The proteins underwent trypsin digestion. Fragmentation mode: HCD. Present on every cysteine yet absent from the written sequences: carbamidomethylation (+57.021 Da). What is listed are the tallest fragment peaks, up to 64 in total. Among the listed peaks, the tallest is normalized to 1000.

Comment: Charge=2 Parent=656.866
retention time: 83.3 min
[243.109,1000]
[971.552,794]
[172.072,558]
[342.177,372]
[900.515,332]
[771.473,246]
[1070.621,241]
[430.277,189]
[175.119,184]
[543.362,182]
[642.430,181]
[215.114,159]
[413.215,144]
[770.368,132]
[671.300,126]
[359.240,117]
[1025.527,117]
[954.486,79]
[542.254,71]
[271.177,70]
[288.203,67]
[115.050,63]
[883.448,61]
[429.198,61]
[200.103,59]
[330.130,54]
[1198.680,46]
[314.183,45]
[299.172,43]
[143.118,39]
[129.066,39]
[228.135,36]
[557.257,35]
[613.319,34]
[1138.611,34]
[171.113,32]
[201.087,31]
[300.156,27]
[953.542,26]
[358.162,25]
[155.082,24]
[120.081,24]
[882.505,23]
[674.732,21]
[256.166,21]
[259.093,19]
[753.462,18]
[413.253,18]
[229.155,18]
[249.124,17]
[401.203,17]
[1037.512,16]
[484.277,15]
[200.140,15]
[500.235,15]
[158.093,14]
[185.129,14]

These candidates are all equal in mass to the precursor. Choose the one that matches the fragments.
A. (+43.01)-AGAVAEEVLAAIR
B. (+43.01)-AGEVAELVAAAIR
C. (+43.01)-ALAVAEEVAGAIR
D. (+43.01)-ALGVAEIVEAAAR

Option A, (+43.01)-AGAVAEEVLAAIR. Matched b and y ions stand at 23 for A, 11 for B, 10 for C and 5 for D.

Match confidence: very high
Peak assignments: y1 175.119; y2 288.203; y3 359.240; y4 430.277; y5 543.362; y6 642.430; y7 771.473; y8 900.515; y9 971.552; y10 1070.621; y12 1198.680; b1 115.050; b2 172.072; b3 243.109; b4 342.177; b5 413.215; b6 542.254; b7 671.300; b8 770.368; b9 883.448; b10 954.486; b11 1025.527; b12 1138.611; y1-NH3 158.093; y2-NH3 271.177; y4-NH3 413.253; y7-H2O 753.462; y8-H2O 882.505; y9-H2O 953.542; a3 215.114; a4 314.183; internal-GA 129.066; internal-AV-CO 143.118; internal-AV 171.113; internal-LA 185.129; internal-AE 201.087; internal-GAV 228.135; internal-LAA 256.166; internal-EE 259.093; internal-GAVA 299.172; internal-VAE 300.156; internal-AEE 330.130; internal-EEV 358.162; internal-VAEE 429.198